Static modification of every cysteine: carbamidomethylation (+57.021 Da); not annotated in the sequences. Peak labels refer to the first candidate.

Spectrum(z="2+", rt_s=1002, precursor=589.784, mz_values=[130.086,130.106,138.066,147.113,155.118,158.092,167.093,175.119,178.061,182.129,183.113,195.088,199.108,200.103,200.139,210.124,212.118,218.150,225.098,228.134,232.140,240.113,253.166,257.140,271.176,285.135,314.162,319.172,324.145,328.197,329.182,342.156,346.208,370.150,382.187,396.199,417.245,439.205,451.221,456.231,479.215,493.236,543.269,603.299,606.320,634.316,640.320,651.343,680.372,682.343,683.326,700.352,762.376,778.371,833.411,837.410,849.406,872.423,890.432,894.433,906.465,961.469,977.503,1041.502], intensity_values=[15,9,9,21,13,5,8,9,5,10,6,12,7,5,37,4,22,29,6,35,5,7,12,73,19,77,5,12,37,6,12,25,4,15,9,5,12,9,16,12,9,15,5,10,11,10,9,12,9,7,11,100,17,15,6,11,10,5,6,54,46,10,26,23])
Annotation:
| m/z | ion |
|---|---|
| 700.352 | y(6)+ |
| 285.135 | b(2)+ |
| 257.140 | a(2)+ |
| 894.433 | y(8)+ |
| 324.145 | b(3)-H2O+ |
| 342.156 | b(3)+ |
| 1041.502 | y(9)+ |
| 451.221 | a(4)+ |
| 195.088 | GH internal |
| 319.172 | y(3)+ |
| 456.231 | y(4)+ |
| 683.326 | y(6)-NH3+ |
| 837.410 | y(7)+ |
| 603.299 | y(5)+ |
| 175.119 | y(1)+ |
| 382.187 | HPF internal |
| 439.205 | y(4)-NH3+ |
| 479.215 | b(4)+ |
| 167.093 | GH-CO internal |
| 682.343 | y(6)-H2O+ |
| 225.098 | HS internal |
| 314.162 | a(3)+ |
| 232.140 | y(2)+ |
| 158.092 | y(1)-NH3+ |
Candidates:
1. HFGHPFHSGR, 0.99
Mods: none
Chemical formula: C54H71N19O12
Calculated mass: 1177.5530 Da
Share of listed intensity explained: 51%
Neutral mass: 1177.553 Da
Residues the ladder does not order: none

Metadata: Sample origin: Equus caballus. The sample: material: synovial fluid; health: osteoarthritis; extract: ProteoMiner low-abundance protein enrichment, on-bead tryptic digest. Proteolytic enzyme: trypsin. Measurements were performed with Q Exactive as the instrument.